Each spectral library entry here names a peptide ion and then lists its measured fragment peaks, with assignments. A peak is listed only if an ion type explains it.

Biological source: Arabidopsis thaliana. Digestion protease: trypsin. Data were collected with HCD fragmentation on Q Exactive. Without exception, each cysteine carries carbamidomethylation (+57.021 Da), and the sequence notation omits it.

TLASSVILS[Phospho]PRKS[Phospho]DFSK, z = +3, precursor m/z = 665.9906
mass = 159.077 y = 1 ion = AS internal;
mass = 187.144 y = 100 ion = a2;
mass = 215.139 y = 45 ion = b2;
mass = 234.145 y = 2 ion = y2;
mass = 286.176 y = 7 ion = b3;
mass = 345.177 y = 3 ion = ASSV internal;
mass = 355.197 y = 1 ion = b4-H2O;
mass = 373.207 y = 1 ion = b4;
mass = 381.213 y = 4 ion = y3;
mass = 387.223 y = 2 ion = SSVI internal;
mass = 473.754 y = 1 ion = y8-H3PO4(2+);
mass = 496.241 y = 2 ion = y4;
mass = 522.748 y = 3 ion = y8(2+);
mass = 557.258 y = 1 ion = y9-H3PO4(2+);
mass = 565.263 y = 2 ion = y5-H3PO4;
mass = 594.611 y = 1 ion = y15(3+);
mass = 613.800 y = 3 ion = y10-H3PO4(2+);
mass = 614.307 y = 3 ion = y10-H3PO4(2+) 13C;
mass = 633.330 y = 2 ion = precursor-H3PO4(3+);
mass = 633.665 y = 3 ion = precursor-H3PO4(3+) 13C;
mass = 659.990 y = 2 ion = precursor-H2O(3+);
mass = 662.788 y = 2 ion = y10(2+);
mass = 663.236 y = 1 ion = y5;
mass = 670.344 y = 5 ion = y11-H3PO4(2+);
mass = 719.330 y = 4 ion = y11(2+);
mass = 719.879 y = 3 ion = y12-H3PO4(2+);
mass = 763.392 y = 6 ion = y13-H3PO4(2+);
mass = 768.864 y = 3 ion = y12(2+);
mass = 806.908 y = 13 ion = y14-H3PO4(2+);
mass = 812.379 y = 5 ion = y13(2+);
mass = 842.427 y = 45 ion = y15-H3PO4(2+);
mass = 855.896 y = 12 ion = y14(2+);
mass = 882.409 y = 4 ion = y15-H2O(2+);
mass = 891.415 y = 44 ion = y15(2+);
mass = 946.507 y = 2 ion = y8-H3PO4;
mass = 1044.496 y = 2 ion = y8;
mass = 1113.515 y = 1 ion = y9-H3PO4;
mass = 1339.669 y = 1 ion = y11-H3PO4
Estimated confidence: 99%

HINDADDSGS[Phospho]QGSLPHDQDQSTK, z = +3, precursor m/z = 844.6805
mass = 223.155 y = 26 ion = a2;
mass = 235.119 y = 3 ion = PH internal;
mass = 248.161 y = 3 ion = y2;
mass = 251.150 y = 22 ion = b2;
mass = 335.192 y = 3 ion = y3;
mass = 347.183 y = 2 ion = b3-H2O;
mass = 365.193 y = 2 ion = b3;
mass = 445.240 y = 2 ion = y4-H2O;
mass = 446.224 y = 3 ion = y4-NH3;
mass = 463.251 y = 7 ion = y4;
mass = 479.715 y = 4 ion = y8(2+);
mass = 480.221 y = 5 ion = b4;
mass = 528.241 y = 26 ion = y9(2+);
mass = 551.258 y = 3 ion = b5;
mass = 561.728 y = 2 ion = b11-H3PO4(2+);
mass = 578.276 y = 2 ion = y5;
mass = 584.783 y = 3 ion = y10(2+);
mass = 590.237 y = 3 ion = b12-H3PO4(2+);
mass = 593.229 y = 2 ion = PHDQD internal;
mass = 633.751 y = 4 ion = b13-H3PO4(2+);
mass = 639.225 y = 2 ion = b12(2+);
mass = 656.808 y = 2 ion = y12(2+);
mass = 666.283 y = 4 ion = b6;
mass = 706.336 y = 3 ion = y6;
mass = 720.838 y = 2 ion = y13(2+);
mass = 781.311 y = 9 ion = b7;
mass = 812.022 y = 100 ion = precursor-H3PO4(3+);
mass = 821.366 y = 7 ion = y7;
mass = 827.375 y = 5 ion = y16-H3PO4(2+);
mass = 838.677 y = 11 ion = precursor-H2O(3+);
mass = 868.343 y = 3 ion = b8;
mass = 876.370 y = 4 ion = y16(2+);
mass = 884.892 y = 3 ion = y17-H3PO4(2+);
mass = 942.402 y = 3 ion = y18-H3PO4(2+);
mass = 958.421 y = 4 ion = y8;
mass = 977.913 y = 2 ion = y19-H3PO4(2+);
mass = 978.419 y = 3 ion = y19-H3PO4(2+) 13C;
mass = 986.409 y = 3 ion = b19-H3PO4(2+);
mass = 994.389 y = 2 ion = b10-H3PO4;
mass = 1026.914 y = 2 ion = y19(2+);
mass = 1037.465 y = 2 ion = y9-H2O;
mass = 1055.474 y = 30 ion = y9;
mass = 1092.457 y = 13 ion = y21-H3PO4(2+);
mass = 1141.446 y = 11 ion = y21(2+);
mass = 1149.004 y = 2 ion = y22-H3PO4(2+);
mass = 1197.985 y = 2 ion = y22(2+);
mass = 1266.496 y = 2 ion = b13-H3PO4;
mass = 1312.618 y = 2 ion = y12;
mass = 1346.465 y = 2 ion = b13-H2O;
mass = 1379.583 y = 6 ion = b14-H3PO4
Estimated confidence: 90%
Close rivals: HINDADDS[Phospho]GSQGSLPHDQDQSTK (confidence 10%)

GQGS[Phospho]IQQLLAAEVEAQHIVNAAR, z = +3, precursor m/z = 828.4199
mass = 175.119 y = 21 ion = y1;
mass = 186.088 y = 36 ion = b2;
mass = 201.087 y = 10 ion = AE internal;
mass = 242.150 y = 7 ion = IQ internal;
mass = 243.109 y = 12 ion = b3;
mass = 257.124 y = 8 ion = QQ internal;
mass = 312.130 y = 10 ion = b4-H3PO4;
mass = 317.192 y = 6 ion = y3;
mass = 390.727 y = 14 ion = y7(2+);
mass = 425.215 y = 33 ion = b5-H3PO4;
mass = 431.236 y = 11 ion = y4;
mass = 490.273 y = 12 ion = y9(2+);
mass = 530.304 y = 24 ion = y5;
mass = 553.273 y = 16 ion = b6-H3PO4;
mass = 554.797 y = 8 ion = y10(2+);
mass = 604.330 y = 16 ion = y11(2+);
mass = 643.388 y = 16 ion = y6;
mass = 668.855 y = 17 ion = y12(2+);
mass = 681.334 y = 12 ion = b7-H3PO4;
mass = 704.370 y = 27 ion = y13(2+);
mass = 704.872 y = 28 ion = y13(2+) 13C;
mass = 739.890 y = 62 ion = y14(2+);
mass = 780.444 y = 22 ion = y7;
mass = 794.417 y = 7 ion = b8-H3PO4;
mass = 795.760 y = 100 ion = precursor-H3PO4(3+);
mass = 822.742 y = 23 ion = precursor-NH3(3+);
mass = 852.975 y = 39 ion = y16(2+);
mass = 892.392 y = 6 ion = b8;
mass = 907.500 y = 8 ion = b9-H3PO4;
mass = 908.502 y = 32 ion = y8;
mass = 917.002 y = 36 ion = y17(2+);
mass = 917.504 y = 45 ion = y17(2+) 13C;
mass = 972.017 y = 6 ion = y18-H2O(2+);
mass = 978.531 y = 6 ion = b10-H3PO4;
mass = 979.549 y = 23 ion = y9;
mass = 981.031 y = 50 ion = y18(2+);
mass = 1100.598 y = 24 ion = y21-H3PO4(2+);
mass = 1149.580 y = 10 ion = y21(2+);
mass = 1150.084 y = 18 ion = y21(2+) 13C;
mass = 1207.654 y = 14 ion = y11;
mass = 1336.698 y = 17 ion = y12;
mass = 1407.740 y = 16 ion = y13;
mass = 1478.780 y = 16 ion = y14;
mass = 1591.856 y = 10 ion = y15
Estimated confidence: 99%

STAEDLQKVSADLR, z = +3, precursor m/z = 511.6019
mass = 155.081 y = 2 ion = TA-H2O internal;
mass = 161.092 y = 33 ion = a2;
mass = 171.077 y = 16 ion = b2-H2O;
mass = 173.092 y = 5 ion = TA internal;
mass = 175.119 y = 4 ion = y1;
mass = 189.087 y = 28 ion = b2;
mass = 201.087 y = 4 ion = AE internal;
mass = 201.123 y = 5 ion = DL-CO internal;
mass = 229.118 y = 2 ion = DL internal;
mass = 242.114 y = 8 ion = b3-H2O;
mass = 245.077 y = 3 ion = ED internal;
mass = 257.161 y = 2 ion = QK internal;
mass = 274.104 y = 1 ion = SAD internal;
mass = 288.203 y = 52 ion = y2;
mass = 316.114 y = 9 ion = AED internal;
mass = 394.736 y = 4 ion = y7(2+);
mass = 403.229 y = 3 ion = y3;
mass = 429.199 y = 3 ion = AEDL internal;
mass = 449.760 y = 2 ion = y8-H2O(2+);
mass = 450.254 y = 2 ion = y8-NH3(2+);
mass = 474.267 y = 5 ion = y4;
mass = 478.241 y = 43 ion = b9-NH3(2+);
mass = 486.183 y = 1 ion = b5-H2O;
mass = 504.193 y = 2 ion = b5;
mass = 505.599 y = 20 ion = precursor-H2O(3+);
mass = 515.307 y = 8 ion = y9(2+);
mass = 561.299 y = 33 ion = y5;
mass = 572.820 y = 18 ion = y10(2+);
mass = 617.279 y = 2 ion = b6;
mass = 628.337 y = 4 ion = y11-H2O(2+);
mass = 637.341 y = 23 ion = y11(2+);
mass = 660.371 y = 14 ion = y6;
mass = 663.852 y = 2 ion = y12-H2O(2+);
mass = 664.352 y = 3 ion = y12-NH3(2+);
mass = 672.860 y = 100 ion = y12(2+);
mass = 714.381 y = 3 ion = y13-H2O(2+);
mass = 723.383 y = 7 ion = y13(2+);
mass = 788.462 y = 14 ion = y7;
mass = 916.521 y = 5 ion = y8;
mass = 1029.607 y = 2 ion = y9;
mass = 1144.634 y = 2 ion = y10
Estimated confidence: 99%

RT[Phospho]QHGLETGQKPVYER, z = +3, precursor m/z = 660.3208
mass = 175.119 y = 10 ion = y1;
mass = 281.646 y = 2 ion = b5-H3PO4(2+);
mass = 330.633 y = 2 ion = b5(2+);
mass = 332.176 y = 4 ion = y5(2+);
mass = 338.122 y = 4 ion = b2;
mass = 368.205 y = 2 ion = b3-H3PO4;
mass = 387.175 y = 3 ion = b6(2+);
mass = 396.223 y = 2 ion = y6(2+);
mass = 402.709 y = 5 ion = b7-H3PO4(2+);
mass = 451.698 y = 9 ion = b7(2+);
mass = 451.736 y = 2 ion = y7-NH3(2+);
mass = 453.235 y = 1 ion = b8-H3PO4(2+);
mass = 467.224 y = 2 ion = y3;
mass = 530.731 y = 2 ion = b9(2+);
mass = 539.289 y = 11 ion = y9(2+);
mass = 545.774 y = 3 ion = b10-H3PO4(2+);
mass = 566.295 y = 2 ion = y4;
mass = 594.761 y = 3 ion = b10(2+);
mass = 603.239 y = 2 ion = b4;
mass = 603.809 y = 3 ion = y10(2+);
mass = 609.820 y = 10 ion = b11-H3PO4(2+);
mass = 627.662 y = 100 ion = precursor-H3PO4(3+);
mass = 646.318 y = 3 ion = y5-NH3;
mass = 650.297 y = 2 ion = b11-NH3(2+);
mass = 654.311 y = 7 ion = precursor-H2O(3+);
mass = 654.647 y = 16 ion = precursor-NH3(3+);
mass = 663.345 y = 59 ion = y5;
mass = 675.367 y = 3 ion = b6-H3PO4;
mass = 688.861 y = 4 ion = y12(2+);
mass = 791.439 y = 7 ion = y6;
mass = 804.414 y = 4 ion = b7-H3PO4;
mass = 902.383 y = 6 ion = b7;
mass = 902.920 y = 3 ion = b15(2+);
mass = 903.402 y = 3 ion = y15-NH3(2+);
mass = 905.461 y = 2 ion = b8-H3PO4;
mass = 919.505 y = 3 ion = y7;
mass = 976.524 y = 5 ion = y8;
mass = 1077.571 y = 4 ion = y9;
mass = 1090.541 y = 5 ion = b10-H3PO4;
mass = 1188.509 y = 2 ion = b10
Estimated confidence: 99%

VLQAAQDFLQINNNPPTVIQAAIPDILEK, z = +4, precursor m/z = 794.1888
mass = 341.219 y = 14 ion = b3;
mass = 357.705 y = 9 ion = y6(2+);
mass = 395.230 y = 7 ion = b4-NH3;
mass = 412.255 y = 8 ion = b4;
mass = 483.290 y = 7 ion = b5;
mass = 540.310 y = 8 ion = y10-H2O(2+);
mass = 611.351 y = 7 ion = b6;
mass = 714.403 y = 100 ion = y6;
mass = 726.378 y = 9 ion = b7;
mass = 802.965 y = 25 ion = y15(2+);
mass = 827.488 y = 18 ion = y7;
mass = 873.447 y = 14 ion = b8;
mass = 898.525 y = 30 ion = y8;
mass = 969.562 y = 31 ion = y9;
mass = 986.532 y = 13 ion = b9;
mass = 1097.622 y = 13 ion = y10;
mass = 1114.592 y = 19 ion = b10;
mass = 1227.681 y = 7 ion = b11;
mass = 1228.679 y = 8 ion = b11 13C;
mass = 1569.805 y = 7 ion = b14;
mass = 1570.812 y = 7 ion = b14 13C
Estimated confidence: 99%